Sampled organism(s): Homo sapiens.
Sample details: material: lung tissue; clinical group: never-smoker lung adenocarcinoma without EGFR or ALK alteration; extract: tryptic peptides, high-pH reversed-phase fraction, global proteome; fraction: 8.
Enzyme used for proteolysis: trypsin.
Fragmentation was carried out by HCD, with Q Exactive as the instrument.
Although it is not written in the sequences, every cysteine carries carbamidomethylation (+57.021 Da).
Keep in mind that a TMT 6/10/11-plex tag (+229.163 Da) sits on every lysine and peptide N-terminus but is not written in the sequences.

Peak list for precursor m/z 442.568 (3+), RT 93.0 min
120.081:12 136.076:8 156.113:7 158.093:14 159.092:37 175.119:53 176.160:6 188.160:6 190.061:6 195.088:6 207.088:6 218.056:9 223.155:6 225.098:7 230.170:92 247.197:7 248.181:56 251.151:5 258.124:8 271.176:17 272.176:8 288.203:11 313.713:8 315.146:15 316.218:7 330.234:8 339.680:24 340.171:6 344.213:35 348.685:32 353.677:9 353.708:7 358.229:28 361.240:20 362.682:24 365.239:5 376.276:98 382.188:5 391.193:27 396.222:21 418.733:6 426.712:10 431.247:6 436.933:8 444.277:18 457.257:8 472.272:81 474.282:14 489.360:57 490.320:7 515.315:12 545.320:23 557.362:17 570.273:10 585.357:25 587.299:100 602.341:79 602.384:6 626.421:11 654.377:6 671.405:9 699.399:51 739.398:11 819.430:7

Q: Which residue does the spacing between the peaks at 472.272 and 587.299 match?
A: Peak-to-peak difference 115.027; matches aspartate (D), residue mass 115.027.

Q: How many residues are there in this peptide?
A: A total of 9 residues.

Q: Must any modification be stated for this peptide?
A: Negative.

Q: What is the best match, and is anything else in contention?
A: NQDHGAWLR
ID confidence: almost certain
Other contenders: -

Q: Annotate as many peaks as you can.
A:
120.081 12 none
136.076 8 none
156.113 7 none
158.093 14 y1-NH3
159.092 37 imm(W)
175.119 53 y1
176.160 6 none
188.160 6 none
190.061 6 none
195.088 6 internal HG
207.088 6 none
218.056 9 none
223.155 6 none
225.098 7 none
230.170 92 intact tag
247.197 7 none
248.181 56 none
251.151 5 none
258.124 8 internal AW
271.176 17 y2-NH3
272.176 8 none
288.203 11 y2
313.713 8 none
315.146 15 internal GAW
316.218 7 a1
330.234 8 none
339.680 24 none
340.171 6 none
344.213 35 b1
348.685 32 none
353.677 9 b4-H2O 2+
353.708 7 none
358.229 28 none
361.240 20 none
362.682 24 b4 2+
365.239 5 none
376.276 98 none
382.188 5 b5-H2O 2+
391.193 27 b5 2+
396.222 21 none
418.733 6 none
426.712 10 b6 2+
431.247 6 none
436.933 8 none
444.277 18 a2
457.257 8 y3-NH3
472.272 81 b2
474.282 14 y3
489.360 57 none
490.320 7 none
515.315 12 none
545.320 23 y4
557.362 17 none
570.273 10 b3-NH3
585.357 25 none
587.299 100 b3
602.341 79 y5
602.384 6 none
626.421 11 none
654.377 6 none
671.405 9 none
699.399 51 none
739.398 11 y6
819.430 7 none

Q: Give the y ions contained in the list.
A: y1, y2, y3, y4, y5 and y6.

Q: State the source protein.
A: Cell migration-inducing and hyaluronan-binding protein (CEMIP, Q8WUJ3), residues 789 to 797.

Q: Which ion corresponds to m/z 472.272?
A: That's b2 at m/z 472.272, in other words the first 2 residues (NQ), charge 1+.